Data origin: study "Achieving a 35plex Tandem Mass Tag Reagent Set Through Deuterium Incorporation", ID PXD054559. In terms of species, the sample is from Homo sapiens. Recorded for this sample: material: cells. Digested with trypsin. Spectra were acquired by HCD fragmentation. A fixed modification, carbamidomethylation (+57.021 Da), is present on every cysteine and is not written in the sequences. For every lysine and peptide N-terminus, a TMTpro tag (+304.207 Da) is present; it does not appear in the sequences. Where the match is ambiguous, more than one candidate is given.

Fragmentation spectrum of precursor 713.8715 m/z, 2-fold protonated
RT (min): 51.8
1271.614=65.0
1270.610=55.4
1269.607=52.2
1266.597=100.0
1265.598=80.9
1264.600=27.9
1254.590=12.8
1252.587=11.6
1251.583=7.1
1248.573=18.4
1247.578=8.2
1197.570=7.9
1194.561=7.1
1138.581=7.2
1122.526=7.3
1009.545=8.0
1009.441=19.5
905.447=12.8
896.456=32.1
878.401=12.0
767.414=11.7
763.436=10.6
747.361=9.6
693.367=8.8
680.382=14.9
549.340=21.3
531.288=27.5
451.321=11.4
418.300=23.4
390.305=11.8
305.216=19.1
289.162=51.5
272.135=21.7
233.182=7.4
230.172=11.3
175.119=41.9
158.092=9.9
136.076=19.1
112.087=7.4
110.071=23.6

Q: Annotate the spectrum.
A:
175.119	y1 +R
289.162	y2 +N
531.288	y4 +LE
747.361	y6 +SE
878.401	y7 +M
1009.441	y8 +M
418.300	b1 +L
549.340	b2 +M
680.382	b3 +M
767.414	b4 +S
896.456	b5 +E
1009.545	b6 +L
1138.581	b7 +E
158.092	y1-NH3
272.135	y2-NH3
390.305	a1
112.087	R-NH3 immonium
305.216	tag ion

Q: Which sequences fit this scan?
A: LMMSELENR - confident

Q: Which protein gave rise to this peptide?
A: Adenylate kinase 4, mitochondrial (AK4, P27144), residues 72 to 80.

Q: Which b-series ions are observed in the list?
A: b1, b2, b3, b4, b5, b6 and b7.

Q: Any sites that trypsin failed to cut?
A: None present.

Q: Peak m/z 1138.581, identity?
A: The identity of the m/z 1138.581 peak is b7: the first 7 residues (LMMSELE), charge 1+.